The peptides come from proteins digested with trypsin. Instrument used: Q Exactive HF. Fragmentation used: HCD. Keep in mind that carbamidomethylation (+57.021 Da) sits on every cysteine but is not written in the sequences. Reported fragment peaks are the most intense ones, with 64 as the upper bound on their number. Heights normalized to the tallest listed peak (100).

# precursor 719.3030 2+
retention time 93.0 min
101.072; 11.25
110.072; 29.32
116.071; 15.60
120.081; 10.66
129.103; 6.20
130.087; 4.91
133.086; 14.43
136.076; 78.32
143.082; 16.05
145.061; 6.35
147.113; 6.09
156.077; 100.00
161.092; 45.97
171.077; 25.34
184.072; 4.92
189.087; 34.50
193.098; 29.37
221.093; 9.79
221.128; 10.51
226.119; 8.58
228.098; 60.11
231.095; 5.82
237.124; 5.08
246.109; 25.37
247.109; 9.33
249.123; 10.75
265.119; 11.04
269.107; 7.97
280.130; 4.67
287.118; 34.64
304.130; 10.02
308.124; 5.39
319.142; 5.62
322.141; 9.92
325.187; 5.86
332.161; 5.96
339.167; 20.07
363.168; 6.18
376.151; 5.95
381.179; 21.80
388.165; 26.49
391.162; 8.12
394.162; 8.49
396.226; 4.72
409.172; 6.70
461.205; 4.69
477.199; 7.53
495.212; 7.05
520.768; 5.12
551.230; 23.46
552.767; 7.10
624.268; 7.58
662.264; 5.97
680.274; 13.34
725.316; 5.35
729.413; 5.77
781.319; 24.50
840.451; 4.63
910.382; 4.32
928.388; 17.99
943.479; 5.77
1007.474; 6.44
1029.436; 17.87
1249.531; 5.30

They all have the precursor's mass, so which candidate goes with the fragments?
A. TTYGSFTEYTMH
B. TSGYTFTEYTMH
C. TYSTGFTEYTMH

Candidate B: TSGYTFTEYTMH.

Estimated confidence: confident
Fragment annotation: Imm-H = 110.072; Imm-F = 120.081; Imm-Y = 136.076; internal SG = 145.061; y(1) = 156.077; a(2) = 161.092; b(2)-H2O = 171.077; b(2) = 189.087; internal GY-CO = 193.098; internal GY = 221.093; internal TF-CO = 221.128; b(3)-H2O = 228.098; internal YT-CO = 237.124; b(3) = 246.109; internal YT-H2O = 247.109; internal TF = 249.123; internal YT = 265.119; y(2)-H2O = 269.107; y(2) = 287.118; internal GYT-H2O = 304.130; internal SGY = 308.124; internal GYT = 322.141; internal TEY-H2O = 376.151; a(4) = 381.179; y(3) = 388.165; y(6)++ = 391.162; internal TEY = 394.162; b(4) = 409.172; internal TEYT = 495.212; y(4) = 551.230; y(5)-H2O = 662.264; y(5) = 680.274; y(6) = 781.319; y(7)-H2O = 910.382; y(7) = 928.388; y(8) = 1029.436; y(10) = 1249.531